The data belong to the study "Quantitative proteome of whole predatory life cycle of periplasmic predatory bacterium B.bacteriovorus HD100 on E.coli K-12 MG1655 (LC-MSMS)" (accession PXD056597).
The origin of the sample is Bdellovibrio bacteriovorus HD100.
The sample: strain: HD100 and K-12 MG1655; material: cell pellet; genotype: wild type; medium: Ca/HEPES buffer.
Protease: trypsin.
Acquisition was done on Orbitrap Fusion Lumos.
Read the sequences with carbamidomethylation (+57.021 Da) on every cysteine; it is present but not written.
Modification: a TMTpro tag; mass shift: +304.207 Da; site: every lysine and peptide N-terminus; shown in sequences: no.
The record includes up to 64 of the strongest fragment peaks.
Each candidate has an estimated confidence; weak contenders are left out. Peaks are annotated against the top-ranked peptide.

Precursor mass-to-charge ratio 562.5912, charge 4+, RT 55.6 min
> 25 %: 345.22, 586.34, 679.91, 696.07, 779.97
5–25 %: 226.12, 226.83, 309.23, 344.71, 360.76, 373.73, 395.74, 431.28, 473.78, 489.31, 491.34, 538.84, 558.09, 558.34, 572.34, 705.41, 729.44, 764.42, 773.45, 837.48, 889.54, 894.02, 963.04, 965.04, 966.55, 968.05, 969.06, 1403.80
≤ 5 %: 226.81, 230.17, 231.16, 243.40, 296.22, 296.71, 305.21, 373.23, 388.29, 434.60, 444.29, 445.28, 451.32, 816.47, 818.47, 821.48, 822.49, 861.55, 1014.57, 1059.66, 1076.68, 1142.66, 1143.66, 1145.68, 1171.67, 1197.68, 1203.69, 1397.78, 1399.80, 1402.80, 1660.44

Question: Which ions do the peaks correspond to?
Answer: 226.12 (internal-PQ), 231.16 (b1^2+), 305.21 (tag ion), 345.22 (b3^2+), 360.76 (y3^2+), 395.74 (b4^2+), 434.60 (y9^3+), 445.28 (b5^2+), 473.78 (b6^2+), 489.31 (y6^2+), 538.84 (y7^2+), 558.09 (p-H2O^4+), 558.34 (p-NH3^4+), 586.34 (b8^2+), 679.91 (y10^2+), 729.44 (y11^2+), 764.42 (b12^2+), 773.45 (b4-NH3), 779.97 (y12^2+), 837.48 (y13^2+), 861.55 (a5), 889.54 (b5), 894.02 (y14^2+), 1059.66 (y7-NH3), 1076.68 (y7), 1171.67 (b8)

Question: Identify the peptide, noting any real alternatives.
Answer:
#1 RIDTVGPQVGAELKR, probability 99%

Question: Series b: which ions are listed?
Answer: b1, b3, b4, b5, b6, b8 and b12.